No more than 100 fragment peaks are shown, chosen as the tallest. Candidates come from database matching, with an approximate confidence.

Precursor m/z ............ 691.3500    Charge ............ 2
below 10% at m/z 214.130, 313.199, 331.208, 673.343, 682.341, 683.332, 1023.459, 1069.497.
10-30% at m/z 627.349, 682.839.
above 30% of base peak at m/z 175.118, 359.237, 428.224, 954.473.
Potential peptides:
1) GRVN(deam)GQHSADAIR | highly likely, 90%
Precursor error: -0.3 ppm
Cleavages seen: 5 of 12
Protein match: Chaperone protein (PP_2361, Q88KC9)
Protein positions: 249-261
Protein's organism: Pseudomonas putida
Observed mass: 1380.685 Da
Fragment annotation: 175.118 (y1) | 214.130 (b2) | 313.199 (b3) | 359.237 (y3) | 428.224 (b4) | 682.341 (p-18(2+)) | 682.839 (p-17(2+)) | 954.473 (y9) | 1023.459 (b10) | 1069.497 (y10)

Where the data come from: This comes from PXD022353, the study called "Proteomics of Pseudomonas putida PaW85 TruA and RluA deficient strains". Material from Pseudomonas putida KT2440 was analysed. Sample details: strain: PaW85 (KT2440 isogenic); material: whole cells; genotype: truA deletion; medium: M9 glucose + casamino acids; time: mid-log phase. Protease for the digest: trypsin. Acquisition was done on LTQ Orbitrap XL.